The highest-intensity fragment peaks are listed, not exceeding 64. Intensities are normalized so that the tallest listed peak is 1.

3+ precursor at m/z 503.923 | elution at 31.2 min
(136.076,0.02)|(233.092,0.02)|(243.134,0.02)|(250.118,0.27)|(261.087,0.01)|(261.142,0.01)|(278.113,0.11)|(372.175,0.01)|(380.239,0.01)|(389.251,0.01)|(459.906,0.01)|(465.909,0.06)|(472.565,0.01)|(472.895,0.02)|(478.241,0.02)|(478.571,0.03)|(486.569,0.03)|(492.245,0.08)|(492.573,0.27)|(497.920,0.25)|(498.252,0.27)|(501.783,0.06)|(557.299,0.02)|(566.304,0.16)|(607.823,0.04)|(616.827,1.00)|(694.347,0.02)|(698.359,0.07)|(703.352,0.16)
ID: NYTENELEKITR (99%)
Modified residues: none
Calculated monoisotopic mass: 1508.7471 Da
Bond coverage: 6 of 11
Measured neutral mass: 1508.747 Da
Order taken from the database: N5-E6, L7-K9, I10-R12
Ions assigned: 389.251 -> y3, 380.239 -> y6^2, 501.783 -> y8^2, 566.304 -> y9^2, 616.827 -> y10^2, 698.359 -> y11^2, 465.909 -> y11^3, 278.113 -> b2, 557.299 -> y9-H2O^2, 607.823 -> y10-H2O^2, 261.087 -> b2-NH3, 250.118 -> a2, 497.920 -> p-H2O^3, 498.252 -> p-NH3^3, 243.134 -> int. EL, 372.175 -> int. ELE, 136.076 -> imm Y

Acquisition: Experimental condition: run type: standard. Fragmentation was carried out by HCD. These are synthetic peptides, not a digest.